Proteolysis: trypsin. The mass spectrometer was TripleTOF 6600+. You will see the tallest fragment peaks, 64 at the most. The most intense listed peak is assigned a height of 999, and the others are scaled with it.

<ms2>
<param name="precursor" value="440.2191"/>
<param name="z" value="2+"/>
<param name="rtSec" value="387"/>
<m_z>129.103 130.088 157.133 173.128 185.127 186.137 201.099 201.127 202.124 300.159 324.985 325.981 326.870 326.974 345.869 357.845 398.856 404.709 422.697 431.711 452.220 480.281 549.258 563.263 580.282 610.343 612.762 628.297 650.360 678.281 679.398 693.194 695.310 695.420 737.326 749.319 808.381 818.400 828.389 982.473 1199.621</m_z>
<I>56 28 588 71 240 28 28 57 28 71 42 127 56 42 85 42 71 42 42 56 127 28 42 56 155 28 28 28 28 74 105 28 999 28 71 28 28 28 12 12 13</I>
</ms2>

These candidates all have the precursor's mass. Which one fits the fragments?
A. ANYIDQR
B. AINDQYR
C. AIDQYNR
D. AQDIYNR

Answer C: AIDQYNR. Matched b and y ions per candidate: 2 for A, 4 for B, 7 for C and 3 for D.

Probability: 95%
Ion assignments: 157.133 [a2]; 185.127 [b2]; 300.159 [b3]; 404.709 [y6^2+]; 431.711 [p-NH3^2+]; 452.220 [y3]; 563.263 [y4-NH3]; 580.282 [y4]; 678.281 [y5-NH3]; 695.310 [y5]; 808.381 [y6]